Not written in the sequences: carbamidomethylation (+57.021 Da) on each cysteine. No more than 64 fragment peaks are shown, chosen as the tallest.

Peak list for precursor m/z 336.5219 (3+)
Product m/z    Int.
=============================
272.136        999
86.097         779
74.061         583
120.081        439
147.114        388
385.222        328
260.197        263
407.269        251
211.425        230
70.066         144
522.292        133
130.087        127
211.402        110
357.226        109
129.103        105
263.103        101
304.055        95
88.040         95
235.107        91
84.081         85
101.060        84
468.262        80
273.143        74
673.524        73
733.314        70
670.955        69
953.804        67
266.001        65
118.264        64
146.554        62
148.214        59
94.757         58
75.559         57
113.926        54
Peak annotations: 147.114 is y1 | 74.061 is y1²⁺ | 260.197 is y2 | 407.269 is y3 | 522.292 is y4 | 272.136 is b2 | 385.222 is b3 | 129.103 is y1-H2O | 130.087 is y1-NH3 | 468.262 is b4-H2O | 357.226 is a3 | 235.107 is DF-CO internal | 263.103 is DF internal | 84.081 is K-NH3 immonium | 86.097 is L/I immonium | 88.040 is D immonium | 120.081 is F immonium
Proposed sequence: RDLTDFLK
Probability: 0.99
Not ruled out: none close
Modifications: none
Elemental formula: C45H74N12O14
Theoretical neutral mass: 1006.5447 Da
Mass error: -0.9 ppm
Share of listed intensity explained: 78%
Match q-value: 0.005
Protein: Collagen alpha-3(VI) chain (Col6a3, E9PWQ3)
Protein's organism: Mus musculus
Observed mass: 1006.544 Da
Order not shown by the fragments: R1-D2

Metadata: The sample was taken from Mus musculus. Experimental condition: strain: C57BL/6J; genotype: wild type; material: peritoneum; site: original labeled patch; treatment: surface matrix labeling with NHS-biotin and distant injury; time: 24 hours post injury; extract: streptavidin pulldown of biotin-labeled matrix. Proteins were digested with trypsin. MS/MS on Q Exactive HF, fragmentation by HCD.